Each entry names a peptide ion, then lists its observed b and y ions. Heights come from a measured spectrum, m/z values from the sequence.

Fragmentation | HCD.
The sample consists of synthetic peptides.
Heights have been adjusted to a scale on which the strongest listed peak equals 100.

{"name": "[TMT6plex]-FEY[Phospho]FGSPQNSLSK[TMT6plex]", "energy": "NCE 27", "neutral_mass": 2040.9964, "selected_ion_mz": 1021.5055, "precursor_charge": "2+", "peaks": [[376.276, 53, "y1"], [377.239, 39, "b1"], [463.308, 53, "y2"], [506.281, 45, "b2"], [576.392, 21, "y3"], [663.424, 17, "y4"], [749.311, 30, "b3"], [777.467, 28, "y5"], [896.379, 31, "b4"], [905.525, 6, "y6"], [953.401, 16, "b5"], [1002.578, 100, "y7"], [1040.433, 35, "b6"], [1089.610, 17, "y8"], [1146.632, 29, "y9"], [1265.544, 8, "b8"], [1293.700, 13, "y10"], [1536.730, 14, "y11"], [1579.703, 9, "b11"], [1665.772, 10, "y12"]]}

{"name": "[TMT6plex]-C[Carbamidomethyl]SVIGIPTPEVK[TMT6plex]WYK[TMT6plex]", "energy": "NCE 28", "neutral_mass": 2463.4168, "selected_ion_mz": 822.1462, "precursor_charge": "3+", "peaks": [[363.213, 1, "y3^2"], [376.276, 31, "y1"], [390.201, 19, "b1"], [477.233, 22, "b2"], [539.339, 19, "y2"], [541.842, 10, "y4^2"], [576.301, 41, "b3"], [591.376, 29, "y5^2"], [689.385, 35, "b4"], [704.424, 57, "y7^2"], [725.418, 27, "y3"], [746.407, 79, "b5"], [754.948, 4, "y8^2"], [803.474, 100, "y9^2"], [859.491, 81, "b6"], [860.016, 8, "y10^2"], [870.510, 16, "b12^2"], [888.527, 20, "y11^2"], [945.069, 14, "y12^2"], [963.550, 6, "b13^2"], [994.603, 4, "y13^2"], [1038.119, 5, "y14^2"], [1045.081, 6, "b14^2"], [1057.591, 12, "b8"], [1082.676, 15, "y4"], [1154.644, 52, "b9"], [1181.745, 5, "y5"], [1283.687, 5, "b10"], [1310.787, 3, "y6"], [1407.840, 24, "y7"], [1508.888, 3, "y8"], [1605.940, 22, "y9"]]}

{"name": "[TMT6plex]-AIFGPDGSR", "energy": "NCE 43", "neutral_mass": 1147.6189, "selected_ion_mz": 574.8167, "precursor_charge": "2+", "peaks": [[175.119, 27, "y1"], [262.151, 3, "y2"], [301.207, 51, "b1"], [319.172, 100, "y3"], [414.291, 35, "b2"], [434.199, 11, "y4"], [531.252, 3, "y5"], [561.360, 17, "b3"], [588.274, 3, "y6"], [618.381, 21, "b4"], [735.342, 5, "y7"], [830.461, 7, "b6"], [848.426, 3, "y8"], [887.482, 1, "b7"]]}

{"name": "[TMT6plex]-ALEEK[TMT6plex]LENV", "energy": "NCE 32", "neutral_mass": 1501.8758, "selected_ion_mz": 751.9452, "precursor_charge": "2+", "peaks": [[301.207, 33, "b1"], [414.291, 23, "b2"], [515.321, 25, "b5^2"], [543.334, 19, "b3"], [571.863, 28, "b6^2"], [636.384, 100, "b7^2"], [672.377, 15, "b4"], [693.406, 60, "b8^2"], [831.514, 14, "y5"], [960.556, 14, "y6"], [1089.599, 14, "y7"], [1202.683, 17, "y8"]]}

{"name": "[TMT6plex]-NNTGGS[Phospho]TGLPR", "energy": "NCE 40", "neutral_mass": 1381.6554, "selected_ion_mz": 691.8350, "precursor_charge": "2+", "peaks": [[175.119, 100, "y1"], [272.172, 57, "y2"], [344.213, 25, "b1"], [385.256, 4, "y3"], [442.277, 8, "y4"], [458.256, 19, "b2"], [543.325, 18, "y5"], [559.304, 14, "b3"], [616.325, 16, "b4"], [673.347, 9, "b5"]]}

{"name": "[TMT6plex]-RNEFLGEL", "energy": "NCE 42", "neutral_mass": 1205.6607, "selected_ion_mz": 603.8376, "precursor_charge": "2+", "peaks": [[132.102, 76, "y1"], [386.271, 36, "b1"], [388.716, 100, "b4^2"], [445.258, 48, "b5^2"], [473.769, 70, "b6^2"], [500.314, 15, "b2"], [538.290, 52, "b7^2"], [629.357, 73, "b3"], [776.425, 76, "b4"], [946.531, 45, "b6"]]}

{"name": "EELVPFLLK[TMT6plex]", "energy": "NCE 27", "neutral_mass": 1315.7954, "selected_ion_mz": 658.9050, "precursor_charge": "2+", "peaks": [[259.092, 15, "b2"], [372.177, 46, "b3"], [376.276, 10, "y1"], [423.786, 35, "y5^2"], [471.245, 12, "b4"], [473.320, 5, "y6^2"], [489.360, 12, "y2"], [602.444, 7, "y3"], [749.512, 3, "y4"], [828.450, 1, "b7"], [846.565, 100, "y5"], [945.633, 2, "y6"]]}

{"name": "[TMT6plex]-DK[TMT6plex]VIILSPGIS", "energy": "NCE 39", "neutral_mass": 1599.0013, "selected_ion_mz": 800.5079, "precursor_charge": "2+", "peaks": [[219.134, 12, "y2"], [276.155, 4, "y3"], [345.197, 11, "b1"], [373.208, 31, "y4"], [460.240, 5, "y5"], [514.349, 100, "b5^2"], [570.891, 51, "b6^2"], [614.407, 34, "b7^2"], [662.934, 1, "b8^2"], [691.445, 10, "b9^2"], [702.455, 16, "b2"], [801.523, 26, "b3"], [914.608, 29, "b4"], [1027.692, 21, "b5"], [1140.776, 10, "b6"], [1227.808, 6, "b7"]]}

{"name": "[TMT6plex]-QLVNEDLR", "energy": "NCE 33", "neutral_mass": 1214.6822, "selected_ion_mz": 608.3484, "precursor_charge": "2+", "peaks": [[175.119, 11, "y1"], [288.203, 100, "y2"], [358.229, 9, "b1"], [403.230, 2, "y3"], [471.313, 4, "b2"], [570.381, 3, "b3"], [684.424, 1, "b4"], [813.467, 1, "b5"], [858.468, 1, "y7"], [928.494, 9, "b6"]]}